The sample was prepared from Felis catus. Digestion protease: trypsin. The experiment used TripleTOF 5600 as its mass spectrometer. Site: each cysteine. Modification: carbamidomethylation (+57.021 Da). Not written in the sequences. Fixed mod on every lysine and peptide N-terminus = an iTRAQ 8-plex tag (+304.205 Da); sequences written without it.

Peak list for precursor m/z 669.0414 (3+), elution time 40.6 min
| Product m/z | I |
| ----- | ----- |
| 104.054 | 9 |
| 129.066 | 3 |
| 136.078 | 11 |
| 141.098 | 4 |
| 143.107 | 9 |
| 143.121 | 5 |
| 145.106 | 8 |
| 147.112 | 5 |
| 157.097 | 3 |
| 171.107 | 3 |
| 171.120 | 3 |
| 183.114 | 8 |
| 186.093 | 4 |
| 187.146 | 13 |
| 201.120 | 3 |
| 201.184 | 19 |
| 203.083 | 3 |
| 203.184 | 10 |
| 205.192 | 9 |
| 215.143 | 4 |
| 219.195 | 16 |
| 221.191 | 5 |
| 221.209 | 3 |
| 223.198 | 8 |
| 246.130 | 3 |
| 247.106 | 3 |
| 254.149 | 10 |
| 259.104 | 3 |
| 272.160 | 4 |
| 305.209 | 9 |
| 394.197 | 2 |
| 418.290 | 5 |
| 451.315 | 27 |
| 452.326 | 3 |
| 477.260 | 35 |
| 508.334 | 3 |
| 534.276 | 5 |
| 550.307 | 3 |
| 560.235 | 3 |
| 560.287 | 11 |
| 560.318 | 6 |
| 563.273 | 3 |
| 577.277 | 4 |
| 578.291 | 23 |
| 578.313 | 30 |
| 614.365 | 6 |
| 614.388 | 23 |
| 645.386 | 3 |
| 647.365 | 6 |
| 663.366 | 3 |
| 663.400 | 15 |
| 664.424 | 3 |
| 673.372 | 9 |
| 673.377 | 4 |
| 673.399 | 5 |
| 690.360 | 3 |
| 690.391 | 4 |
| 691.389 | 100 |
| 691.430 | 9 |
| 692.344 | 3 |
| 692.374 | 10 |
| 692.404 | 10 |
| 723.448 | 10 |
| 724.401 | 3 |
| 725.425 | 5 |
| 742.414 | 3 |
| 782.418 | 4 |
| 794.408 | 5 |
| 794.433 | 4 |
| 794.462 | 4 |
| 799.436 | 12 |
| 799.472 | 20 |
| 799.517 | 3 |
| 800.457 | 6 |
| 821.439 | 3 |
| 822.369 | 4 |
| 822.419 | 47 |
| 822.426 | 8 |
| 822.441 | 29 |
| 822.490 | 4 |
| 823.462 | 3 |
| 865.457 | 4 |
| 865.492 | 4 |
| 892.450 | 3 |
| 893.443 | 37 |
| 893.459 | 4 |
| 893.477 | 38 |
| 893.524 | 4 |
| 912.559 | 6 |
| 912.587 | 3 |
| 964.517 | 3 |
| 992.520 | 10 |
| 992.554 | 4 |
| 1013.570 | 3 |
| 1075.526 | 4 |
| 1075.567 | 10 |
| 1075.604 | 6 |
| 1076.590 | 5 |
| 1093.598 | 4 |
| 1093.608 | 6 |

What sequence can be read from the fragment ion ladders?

Precursor: m/z 669.0414; charge: 3+; neutral mass: 2004.102 Da.

The y series is read from the C-terminus and starts from water plus a proton (19.018):
y1 451.315: +432.297 = K(+304.21)
y2 614.388: +163.073 = Y
y4 799.472: +185.084 = a gap that could be A + N, or G + Q
y5 912.559: +113.087 = L/I
Last y ion to MH+: 1092.55 = a gap (residues unknown)

The b series is read from the N-terminus and starts from a proton (1.007):
b2 477.260: +476.253 = a gap that could be D + G, after taking off the terminal +304.21
b3 578.313: +101.053 = T
b4 691.389: +113.076 = L/I
b5 822.426: +131.037 = M
b6 893.477: +71.051 = A
b7 992.554: +99.077 = V
b8 1093.598: +101.044 = T

Putting the steps together: <476.253>TLMAVTL<185.084>YK. This is not a full sequence. Any L could be I.

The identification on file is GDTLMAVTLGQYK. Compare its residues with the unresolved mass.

476.253 Da is (+304.21)-GD, whose residues add up to 476.254.
185.084 Da is GQ, whose residues add up to 185.080.
Whole peptide: calculated 2004.118 Da, measured 2004.102.

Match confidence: very high, 99%
Identified fragments:
- y1, 451.315
- y2, 614.388
- y4, 799.472
- y5, 912.559
- y12++, 822.441
- b2, 477.260
- b3, 578.313
- b4, 691.389
- b5, 822.426
- b6, 893.477
- b7, 992.554
- b8, 1093.598
- y3-NH3, 725.425
- b4-H2O, 673.377
- b8-H2O, 1075.567
- a3, 550.307
- a4, 663.400
- parent-NH3+++, 663.366
- int. TL-CO, 187.146
- int. TL, 215.143
- int. AVT, 272.160
- immonium M, 104.054
- immonium Y, 136.078